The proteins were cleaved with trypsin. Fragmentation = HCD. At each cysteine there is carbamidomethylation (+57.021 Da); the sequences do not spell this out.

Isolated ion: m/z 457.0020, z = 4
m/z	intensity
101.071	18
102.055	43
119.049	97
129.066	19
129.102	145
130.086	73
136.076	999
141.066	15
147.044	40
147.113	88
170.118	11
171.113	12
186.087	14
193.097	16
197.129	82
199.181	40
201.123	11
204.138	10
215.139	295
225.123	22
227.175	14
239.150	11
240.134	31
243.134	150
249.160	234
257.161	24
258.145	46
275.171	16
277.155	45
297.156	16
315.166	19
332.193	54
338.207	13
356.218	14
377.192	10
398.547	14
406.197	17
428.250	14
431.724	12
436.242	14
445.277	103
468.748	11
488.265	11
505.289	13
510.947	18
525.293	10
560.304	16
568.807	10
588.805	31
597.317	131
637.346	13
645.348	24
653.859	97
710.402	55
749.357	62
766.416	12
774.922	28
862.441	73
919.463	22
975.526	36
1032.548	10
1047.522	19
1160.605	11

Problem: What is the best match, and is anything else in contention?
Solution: YLELLGYRKEDLGQK (firm)

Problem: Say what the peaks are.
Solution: Imm-Q 101.071, Imm-E 102.055, y1-H2O+ 129.102, y1-NH3+ 130.086, Imm-Y 136.076, y1+ 147.113, int. LG 171.113, int. GQ 186.087, int. LL-CO 199.181, int. LE-CO 215.139, int. LE-H2O 225.123, int. LL 227.175, int. LE 243.134, a2+ 249.160, y2-H2O+ 257.161, y2-NH3+ 258.145, y2+ 275.171, b2+ 277.155, y3-NH3+ 315.166, y3+ 332.193, int. LEL-H2O 338.207, int. LEL 356.218, int. GYR 377.192, y10+++ 398.547, b3+ 406.197, y4-NH3+ 428.250, y11+++ 436.242, y4+ 445.277, int. GYRK 505.289, y5+ 560.304, y9++ 568.807, y10-NH3++ 588.805, y10++ 597.317, y11-NH3++ 645.348, y11++ 653.859, y12++ 710.402, y13-NH3++ 766.416, y13++ 774.922